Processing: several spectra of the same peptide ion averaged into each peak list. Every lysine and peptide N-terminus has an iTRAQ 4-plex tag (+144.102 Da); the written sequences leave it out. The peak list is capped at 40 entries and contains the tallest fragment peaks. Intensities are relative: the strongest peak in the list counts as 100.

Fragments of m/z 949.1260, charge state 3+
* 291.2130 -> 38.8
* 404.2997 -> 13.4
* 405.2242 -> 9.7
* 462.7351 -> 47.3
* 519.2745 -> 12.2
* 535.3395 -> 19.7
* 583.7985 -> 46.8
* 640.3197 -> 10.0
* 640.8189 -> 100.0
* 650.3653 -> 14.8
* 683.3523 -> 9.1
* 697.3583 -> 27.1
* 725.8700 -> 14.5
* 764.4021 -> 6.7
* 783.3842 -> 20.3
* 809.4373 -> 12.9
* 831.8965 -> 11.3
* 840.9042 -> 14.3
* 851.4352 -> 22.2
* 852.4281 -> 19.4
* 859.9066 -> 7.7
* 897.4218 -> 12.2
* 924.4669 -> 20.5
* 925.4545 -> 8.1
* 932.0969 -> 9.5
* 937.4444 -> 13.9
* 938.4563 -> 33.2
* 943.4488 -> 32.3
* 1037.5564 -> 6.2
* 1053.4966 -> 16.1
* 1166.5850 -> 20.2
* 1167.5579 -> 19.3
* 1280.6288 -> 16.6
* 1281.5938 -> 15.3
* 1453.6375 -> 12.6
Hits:
1) KNYDDIENLGDNNNSSNDMLK [high]
PTMs: only the fixed ones
Order not fixed by the main ion series: K1-D4
What each peak is: {"y1": 291.2130, "y2": 404.2997, "b4²⁺": 405.2242, "b5²⁺": 462.7351, "b6²⁺": 519.2745, "y3": 535.3395, "b7²⁺": 583.7985, "b8²⁺": 640.8189, "y4": 650.3653, "b9²⁺": 697.3583, "b10²⁺": 725.8700, "y5": 764.4021, "b11²⁺": 783.3842, "b4": 809.4373, "b12-NH3²⁺": 831.8965, "y6": 851.4352, "y6 M+1": 852.4281, "b13²⁺": 897.4218, "b5": 924.4669, "b5 M+1": 925.4545, "y7": 938.4563, "precursor-NH3³⁺": 943.4488, "b6": 1037.5564, "b7": 1166.5850, "b8": 1280.6288}

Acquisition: Source organism: Plasmodium falciparum. Method used for fragmentation: HCD.